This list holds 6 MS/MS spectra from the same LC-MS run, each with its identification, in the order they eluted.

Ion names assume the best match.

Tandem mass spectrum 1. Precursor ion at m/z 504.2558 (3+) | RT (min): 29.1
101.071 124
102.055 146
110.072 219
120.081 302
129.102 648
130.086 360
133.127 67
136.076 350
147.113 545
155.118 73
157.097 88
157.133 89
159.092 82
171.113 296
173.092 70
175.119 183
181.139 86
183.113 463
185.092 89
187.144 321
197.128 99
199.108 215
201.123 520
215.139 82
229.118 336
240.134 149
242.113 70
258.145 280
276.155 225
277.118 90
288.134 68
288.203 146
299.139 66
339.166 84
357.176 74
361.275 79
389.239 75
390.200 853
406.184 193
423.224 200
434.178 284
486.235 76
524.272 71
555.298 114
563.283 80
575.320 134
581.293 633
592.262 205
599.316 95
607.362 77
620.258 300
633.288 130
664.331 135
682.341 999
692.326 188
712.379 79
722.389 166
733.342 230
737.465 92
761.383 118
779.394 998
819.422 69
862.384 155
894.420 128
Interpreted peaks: {"147.113": "y1 +K", "276.155": "y2 +E", "423.224": "y3 +F", "524.272": "y4 +T", "581.293": "y5 +G", "682.341": "y6 +T", "779.394": "y7 +P", "390.200": "y7++", "894.420": "y8 +D", "129.102": "y1-H2O", "130.086": "y1-NH3", "258.145": "y2-H2O", "563.283": "y5-H2O", "664.331": "y6-H2O", "761.383": "y7-H2O", "171.113": "internal PT-CO", "199.108": "internal PT", "201.123": "internal LD-CO", "229.118": "internal LD", "277.118": "internal FE", "357.176": "internal PTGT", "633.288": "internal PTGTFE", "102.055": "Imm-E", "120.081": "Imm-F"}
Best hit: (ac)-AFSRLDPTGTFEK - 99%
Matched intensity: 60%
Species: Homo sapiens

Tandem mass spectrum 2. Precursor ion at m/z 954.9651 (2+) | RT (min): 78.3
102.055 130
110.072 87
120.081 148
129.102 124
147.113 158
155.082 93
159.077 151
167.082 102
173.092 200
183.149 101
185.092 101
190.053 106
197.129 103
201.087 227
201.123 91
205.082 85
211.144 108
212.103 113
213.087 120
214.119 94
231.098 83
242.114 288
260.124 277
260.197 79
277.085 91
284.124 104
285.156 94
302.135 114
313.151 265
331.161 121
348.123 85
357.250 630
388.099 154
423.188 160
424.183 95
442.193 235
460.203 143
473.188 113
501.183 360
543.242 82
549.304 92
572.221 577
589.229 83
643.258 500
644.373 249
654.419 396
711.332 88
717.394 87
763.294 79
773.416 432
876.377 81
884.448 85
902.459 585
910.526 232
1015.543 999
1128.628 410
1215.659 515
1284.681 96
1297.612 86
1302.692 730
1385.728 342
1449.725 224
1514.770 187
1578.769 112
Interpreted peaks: {"205.082": "y2 +AD", "644.373": "y6", "773.416": "y7 +E", "902.459": "y8 +E", "1015.543": "y9 +L", "1128.628": "y10 +I", "1215.659": "y11 +S", "1302.692": "y12 +S", "1449.725": "y13 +M(ox)", "1578.769": "y14 +E", "159.077": "b2 +TG", "260.124": "b3 +T", "331.161": "b4 +A", "460.203": "b5 +E", "711.332": "b13++", "884.448": "y8-H2O", "1284.681": "y12-H2O", "1385.728": "y13-CH4SO", "1514.770": "y14-CH4SO", "242.114": "b3-H2O", "313.151": "b4-H2O", "442.193": "b5-H2O", "543.242": "b6-CH4SO", "589.229": "b6-H2O", "763.294": "b8-H2O", "876.377": "b9-H2O", "155.082": "internal TA-H2O", "173.092": "internal TA", "201.087": "internal AE", "201.123": "internal SI", "277.085": "internal EM(ox)", "284.124": "internal TAE-H2O", "302.135": "internal TAE", "348.123": "internal AEM(ox)", "102.055": "Imm-E"}
Best hit: TGTAEM(ox)SSILEERILGAD - 99%
Matched intensity: 61%
Species: Homo sapiens

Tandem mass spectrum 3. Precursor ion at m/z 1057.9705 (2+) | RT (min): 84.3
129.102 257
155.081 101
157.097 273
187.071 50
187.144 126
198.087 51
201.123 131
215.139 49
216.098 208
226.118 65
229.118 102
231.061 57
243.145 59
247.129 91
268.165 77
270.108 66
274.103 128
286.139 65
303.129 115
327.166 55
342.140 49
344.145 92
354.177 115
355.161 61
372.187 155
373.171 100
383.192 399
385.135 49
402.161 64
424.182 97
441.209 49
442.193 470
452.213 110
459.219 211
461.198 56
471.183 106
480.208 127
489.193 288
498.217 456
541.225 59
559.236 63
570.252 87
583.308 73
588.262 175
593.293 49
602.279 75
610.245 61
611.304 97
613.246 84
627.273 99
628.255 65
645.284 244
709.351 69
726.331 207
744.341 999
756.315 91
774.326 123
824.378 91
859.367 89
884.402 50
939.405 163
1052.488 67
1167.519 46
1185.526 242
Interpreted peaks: {"247.129": "y2 +LD", "859.367": "y8", "1185.526": "y12", "157.097": "b1 +(carb)-L", "372.187": "b3 +SQ", "459.219": "b4 +S", "645.284": "b6 +GE", "229.118": "y2-H2O", "344.145": "y3-H2O", "1167.519": "y12-H2O", "226.118": "b2-H2O", "354.177": "b3-H2O", "355.161": "b3-NH3", "441.209": "b4-H2O", "442.193": "b4-NH3", "627.273": "b6-H2O", "628.255": "b6-NH3", "129.102": "a1", "155.081": "internal PG", "187.071": "internal GE", "198.087": "internal SQ-H2O", "216.098": "internal SQ", "231.061": "internal DD", "268.165": "internal PGL", "270.108": "internal DPG", "274.103": "internal SGE", "286.139": "internal GEV", "303.129": "internal SQS", "327.166": "internal PAGT", "373.171": "internal SGEV", "383.192": "internal VGEP", "402.161": "internal QSGE", "498.217": "internal PGLDD", "611.304": "internal PGLDDL"}
Best hit: (carb)-LSQSGEVGEPAGTDPGLDDLD - 85%
Matched intensity: 56%
Species: Homo sapiens

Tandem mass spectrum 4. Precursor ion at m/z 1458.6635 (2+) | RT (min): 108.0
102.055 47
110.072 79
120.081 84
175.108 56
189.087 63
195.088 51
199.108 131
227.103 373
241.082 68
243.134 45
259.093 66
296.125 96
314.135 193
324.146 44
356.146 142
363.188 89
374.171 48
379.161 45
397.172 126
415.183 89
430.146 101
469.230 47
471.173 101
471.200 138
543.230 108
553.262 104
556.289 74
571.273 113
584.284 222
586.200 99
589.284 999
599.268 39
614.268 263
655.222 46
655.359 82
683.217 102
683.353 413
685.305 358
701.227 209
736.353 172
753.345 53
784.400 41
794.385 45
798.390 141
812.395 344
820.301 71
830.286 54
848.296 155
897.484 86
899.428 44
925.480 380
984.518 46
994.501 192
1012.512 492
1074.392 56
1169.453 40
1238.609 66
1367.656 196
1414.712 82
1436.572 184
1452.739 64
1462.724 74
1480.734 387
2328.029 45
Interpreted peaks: {"175.108": "y2 +GV", "363.188": "y4 +ST", "589.284": "y6 +PE", "736.353": "y7 +F", "1436.572": "y13", "195.088": "b2 +HG", "471.200": "b4 +FE", "584.284": "b5 +L", "683.353": "b6 +V", "812.395": "b7 +E", "925.480": "b8 +L", "1012.512": "b9 +S", "1238.609": "b11 +PE", "1367.656": "b12 +E", "1480.734": "b13 +L", "2328.029": "b20", "571.273": "y6-H2O", "324.146": "b3-H2O", "794.385": "b7-H2O", "994.501": "b9-H2O", "1462.724": "b13-H2O", "556.289": "a5", "655.359": "a6", "784.400": "a7", "897.484": "a8", "984.518": "a9", "1452.739": "a13", "189.087": "internal ST", "199.108": "internal PE-CO", "227.103": "internal PE", "241.082": "internal EE-H2O", "243.134": "internal EL", "259.093": "internal EE", "296.125": "internal SPE-H2O", "314.135": "internal SPE", "356.146": "internal PEE", "374.171": "internal FPE", "415.183": "internal PEST", "469.230": "internal PEEL", "471.173": "internal PEED", "586.200": "internal PEEDD", "701.227": "internal PEEDDD", "102.055": "Imm-E", "110.072": "Imm-H", "120.081": "Imm-F"}
Best hit: HGFELVELSPEELPEEDDDFPESTGV - 90%
Matched intensity: 78%
Species: Homo sapiens

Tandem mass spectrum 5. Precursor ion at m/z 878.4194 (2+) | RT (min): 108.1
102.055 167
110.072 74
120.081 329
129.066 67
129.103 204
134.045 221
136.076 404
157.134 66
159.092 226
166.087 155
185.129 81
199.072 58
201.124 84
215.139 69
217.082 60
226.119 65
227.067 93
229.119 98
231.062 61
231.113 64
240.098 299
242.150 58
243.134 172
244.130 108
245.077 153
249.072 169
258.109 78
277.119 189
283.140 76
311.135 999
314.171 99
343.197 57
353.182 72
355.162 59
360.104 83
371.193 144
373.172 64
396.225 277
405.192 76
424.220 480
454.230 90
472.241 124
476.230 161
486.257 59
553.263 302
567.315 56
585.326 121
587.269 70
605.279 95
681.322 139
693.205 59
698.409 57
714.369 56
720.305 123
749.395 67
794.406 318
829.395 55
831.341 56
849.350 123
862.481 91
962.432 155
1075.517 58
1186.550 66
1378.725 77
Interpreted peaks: {"134.045": "y1 +D", "249.072": "y2 +D", "605.279": "y5 +KVE", "720.305": "y6 +D", "849.350": "y7 +E", "962.432": "y8 +L", "1075.517": "y9 +L", "240.098": "b2 +(pyro)-QQ", "311.135": "b3 +A", "424.220": "b4 +L", "553.263": "b5 +E", "681.322": "b6 +Q", "794.406": "b7 +L", "1378.725": "b12", "231.062": "y2-H2O", "360.104": "y3-H2O", "587.269": "y5-H2O", "831.341": "y7-H2O", "1186.550": "y10-NH3", "283.140": "a3", "396.225": "a4", "157.134": "internal AL-CO", "185.129": "internal AL", "201.124": "internal VE-CO", "215.139": "internal LE-CO", "217.082": "internal ED-CO", "227.067": "internal ED-H2O", "229.119": "internal VE", "242.150": "internal QL", "243.134": "internal LE", "244.130": "internal DK", "245.077": "internal ED", "258.109": "internal EQ", "314.171": "internal ALE", "343.197": "internal DKV", "353.182": "internal LEQ-H2O", "355.162": "internal EDK-H2O", "371.193": "internal LEQ", "373.172": "internal EDK", "472.241": "internal EDKV", "486.257": "internal LEDK", "102.055": "Imm-E"}
Best hit: (pyro)-QQALEQLLEDKVEDD - 99%
Matched intensity: 70%
Species: Homo sapiens

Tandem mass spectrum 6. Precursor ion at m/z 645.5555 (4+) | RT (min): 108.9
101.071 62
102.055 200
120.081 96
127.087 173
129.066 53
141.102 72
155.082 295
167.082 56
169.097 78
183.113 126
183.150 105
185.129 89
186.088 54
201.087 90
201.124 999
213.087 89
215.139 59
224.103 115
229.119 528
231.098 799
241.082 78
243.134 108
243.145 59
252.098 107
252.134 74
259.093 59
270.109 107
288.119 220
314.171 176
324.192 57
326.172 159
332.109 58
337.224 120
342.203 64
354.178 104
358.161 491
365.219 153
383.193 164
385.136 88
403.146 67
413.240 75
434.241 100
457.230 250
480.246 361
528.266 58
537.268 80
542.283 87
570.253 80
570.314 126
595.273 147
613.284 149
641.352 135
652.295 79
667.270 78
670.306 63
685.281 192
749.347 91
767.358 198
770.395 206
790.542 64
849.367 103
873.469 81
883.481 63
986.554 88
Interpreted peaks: {"231.098": "y2 +PD", "288.119": "y3 +G", "403.146": "y4 +D", "613.284": "y6 +PL", "670.306": "y7 +G", "767.358": "y8 +P", "229.119": "b2 +DL", "358.161": "b3 +E", "457.230": "b4 +V", "570.314": "b5 +L", "641.352": "b6 +A", "770.395": "b7 +E", "883.481": "b8 +I", "213.087": "y2-H2O", "270.109": "y3-H2O", "385.136": "y4-H2O", "595.273": "y6-H2O", "652.295": "y7-H2O", "749.347": "y8-H2O", "201.124": "a2", "127.087": "internal PG-CO", "129.066": "internal AG", "141.102": "internal PA-CO", "155.082": "internal PG", "169.097": "internal PA", "185.129": "internal LA", "186.088": "internal GQ", "201.087": "internal AE", "215.139": "internal LE-CO", "243.134": "internal LE", "252.134": "internal PGP", "314.171": "internal LAE", "324.192": "internal LEV-H2O", "326.172": "internal PLD", "332.109": "internal TDD", "342.203": "internal LEV", "354.178": "internal PAGQ", "365.219": "internal PGPL", "383.193": "internal GPLD", "413.240": "internal EVLA", "480.246": "internal PGPLD", "537.268": "internal PGPLDG", "570.253": "internal PAGQTD", "101.071": "Imm-Q", "102.055": "Imm-E"}
Best hit: DLEVLAEIASSPAGQTDDPGPLDGPD - 99%
Matched intensity: 82%
Species: Homo sapiens

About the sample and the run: organism=Homo sapiens. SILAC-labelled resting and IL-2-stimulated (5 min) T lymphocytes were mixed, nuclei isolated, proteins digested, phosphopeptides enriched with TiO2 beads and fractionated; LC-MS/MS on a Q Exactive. Experimental condition: material: T lymphocyte nuclei; silac mix: resting vs IL-2 stimulated 5 min. Ions fragmented via HCD.